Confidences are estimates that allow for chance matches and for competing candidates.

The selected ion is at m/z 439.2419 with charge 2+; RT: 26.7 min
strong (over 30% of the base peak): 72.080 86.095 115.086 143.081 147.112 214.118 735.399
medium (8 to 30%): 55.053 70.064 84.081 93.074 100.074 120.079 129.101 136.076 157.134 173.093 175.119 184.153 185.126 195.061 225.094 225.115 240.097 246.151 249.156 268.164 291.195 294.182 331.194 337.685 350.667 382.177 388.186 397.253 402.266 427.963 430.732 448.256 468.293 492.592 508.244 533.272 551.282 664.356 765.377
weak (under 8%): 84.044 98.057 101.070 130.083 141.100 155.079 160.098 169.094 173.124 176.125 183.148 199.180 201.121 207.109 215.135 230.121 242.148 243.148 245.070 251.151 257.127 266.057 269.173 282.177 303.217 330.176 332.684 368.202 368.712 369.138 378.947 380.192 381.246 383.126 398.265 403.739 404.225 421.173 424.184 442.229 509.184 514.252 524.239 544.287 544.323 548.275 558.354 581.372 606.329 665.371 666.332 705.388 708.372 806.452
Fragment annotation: {"y1 +K": 147.11, "y2 +F": 294.18, "y4 +EQ": 551.28, "y5 +L": 664.36, "y5^2+": 332.68, "y6 +A": 735.40, "y6^2+": 368.20, "y7 +A": 806.45, "b2 +AA": 143.08, "b3 +A": 214.12, "y1-H2O": 129.10, "y3-H2O": 404.23, "y4-H2O": 533.27, "a2": 115.09, "precursor-NH3^2+": 430.73, "int(ALEQ)": 442.23, "imm. E-H2O": 84.04, "imm. K-NH3": 84.08, "imm. L/I": 86.10, "imm. Q": 101.07, "imm. F": 120.08}
Candidates: {"AAALEQFK": "99%"}
Modified residues: none
Formula: C40H64N10O12
Monoisotopic mass: 876.4705 Da
Intensity explained: 44%
Bond coverage: 6 of 7
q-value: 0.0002
Source protein: NAD(P) transhydrogenase, mitochondrial (NNT, Q13423)
Precursor neutral mass: 876.469 Da
Order not shown by the fragments: E5-Q6

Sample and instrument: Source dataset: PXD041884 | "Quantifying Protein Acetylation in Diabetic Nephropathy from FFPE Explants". Organism: Homo sapiens. Sample conditions: material: kidney explant tissue (formalin-fixed paraffin-embedded); clinical group: non-diabetic control. Digestion protease: trypsin. MS instrument: 6550 iFunnel Q-TOF LC/MS | fragmentation: CID.